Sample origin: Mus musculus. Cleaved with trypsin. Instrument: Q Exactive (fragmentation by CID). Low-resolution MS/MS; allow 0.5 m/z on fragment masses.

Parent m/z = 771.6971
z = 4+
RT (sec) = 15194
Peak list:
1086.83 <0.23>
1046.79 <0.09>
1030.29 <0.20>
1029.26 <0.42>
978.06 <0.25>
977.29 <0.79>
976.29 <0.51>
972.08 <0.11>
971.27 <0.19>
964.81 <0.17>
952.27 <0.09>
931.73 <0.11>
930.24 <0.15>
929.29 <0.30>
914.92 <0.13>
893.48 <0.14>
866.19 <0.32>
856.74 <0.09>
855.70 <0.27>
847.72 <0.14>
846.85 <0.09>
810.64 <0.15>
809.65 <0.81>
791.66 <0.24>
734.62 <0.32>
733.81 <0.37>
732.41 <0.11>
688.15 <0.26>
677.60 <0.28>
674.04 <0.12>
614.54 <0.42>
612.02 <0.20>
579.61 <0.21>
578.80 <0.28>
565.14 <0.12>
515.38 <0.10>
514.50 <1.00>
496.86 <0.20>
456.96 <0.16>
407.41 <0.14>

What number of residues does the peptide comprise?
18 residues long.

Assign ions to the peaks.
y3 (893.48) | y4^2+ (496.86) | y6^2+ (612.02) | y7^2+ (677.60) | y9^2+ (791.66) | y10^2+ (855.70) | y11^2+ (929.29) | y12^2+ (964.81) | y13^2+ (1029.26) | y14^2+ (1086.83) | b3^2+ (407.41) | b4^2+ (456.96) | b5^2+ (514.50) | b6^2+ (578.80) | b7^2+ (614.54) | b8^2+ (688.15) | b10^2+ (809.65) | b11^2+ (866.19) | b12^2+ (931.73) | b14^2+ (1046.79) | y2 or y8^2+ (733.81)

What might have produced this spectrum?
1. (+229.16)-LK(+229.16)LVDEAFQDLMTEVC(+57.02)K(+229.16)K(+229.16) (prob. 0.99)

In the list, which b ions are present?
b3, b4, b5, b6, b7, b8, b10, b11, b12 and b14.

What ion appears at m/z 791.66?
The peak at m/z 791.66 belongs to y9^2+, i.e. the last 9 residues (DLMTEVCKK), charge 2+.

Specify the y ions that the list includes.
y3, y4, y6, y7, y9, y10, y11, y12, y13 and y14.

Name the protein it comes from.
Myomesin-1 (Myom1, Q62234), residues 1423 to 1440.